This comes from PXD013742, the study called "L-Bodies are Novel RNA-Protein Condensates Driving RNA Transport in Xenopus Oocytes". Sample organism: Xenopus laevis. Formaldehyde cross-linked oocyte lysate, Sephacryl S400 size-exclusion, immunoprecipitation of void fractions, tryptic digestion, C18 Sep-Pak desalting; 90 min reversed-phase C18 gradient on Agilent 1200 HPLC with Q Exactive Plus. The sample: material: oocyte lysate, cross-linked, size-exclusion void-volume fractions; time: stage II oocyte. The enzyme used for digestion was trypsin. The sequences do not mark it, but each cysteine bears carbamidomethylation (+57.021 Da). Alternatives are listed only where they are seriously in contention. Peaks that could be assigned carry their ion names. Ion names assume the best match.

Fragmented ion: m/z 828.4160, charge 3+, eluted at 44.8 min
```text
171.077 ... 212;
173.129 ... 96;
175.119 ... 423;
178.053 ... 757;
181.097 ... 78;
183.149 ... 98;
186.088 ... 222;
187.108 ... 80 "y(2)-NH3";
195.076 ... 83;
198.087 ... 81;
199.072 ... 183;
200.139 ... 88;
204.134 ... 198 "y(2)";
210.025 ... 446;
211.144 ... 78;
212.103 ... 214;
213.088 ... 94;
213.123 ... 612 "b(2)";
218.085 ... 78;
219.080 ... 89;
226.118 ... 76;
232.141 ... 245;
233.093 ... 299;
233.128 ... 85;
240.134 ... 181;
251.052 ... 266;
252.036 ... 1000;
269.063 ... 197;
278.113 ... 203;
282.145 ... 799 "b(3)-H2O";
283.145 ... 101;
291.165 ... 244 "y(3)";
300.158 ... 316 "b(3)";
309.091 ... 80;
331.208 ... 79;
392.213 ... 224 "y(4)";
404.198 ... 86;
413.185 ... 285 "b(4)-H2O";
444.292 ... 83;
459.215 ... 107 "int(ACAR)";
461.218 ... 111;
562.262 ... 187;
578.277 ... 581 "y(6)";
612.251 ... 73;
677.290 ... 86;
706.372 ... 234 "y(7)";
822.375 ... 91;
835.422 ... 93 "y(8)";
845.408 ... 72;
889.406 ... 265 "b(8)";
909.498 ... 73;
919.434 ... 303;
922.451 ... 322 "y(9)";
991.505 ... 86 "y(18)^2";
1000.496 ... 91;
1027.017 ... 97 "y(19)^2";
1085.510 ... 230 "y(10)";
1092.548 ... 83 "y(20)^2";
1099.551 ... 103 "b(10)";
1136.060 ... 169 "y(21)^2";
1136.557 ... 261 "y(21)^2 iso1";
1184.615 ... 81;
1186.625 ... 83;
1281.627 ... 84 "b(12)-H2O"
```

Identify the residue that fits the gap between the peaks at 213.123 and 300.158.
Observed difference: 87.035. Matching residue: serine (S). Residue mass: 87.032.

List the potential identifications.
[+42.0106]-AVSMACARPLISVYSEKGETSGK
Confidence: very high
Runners-up: none in contention

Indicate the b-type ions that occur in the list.
b2, b3, b8 and b10.

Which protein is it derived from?
Large ribosomal subunit protein uL4B (rpl4-b, P02385), residues 2 to 24.

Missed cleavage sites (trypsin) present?
1, on the C-terminal side of K17.

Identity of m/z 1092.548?
m/z 1092.548 = y(20)^2; the last 20 residues (MACARPLISVYSEKGETSGK), charge 2+.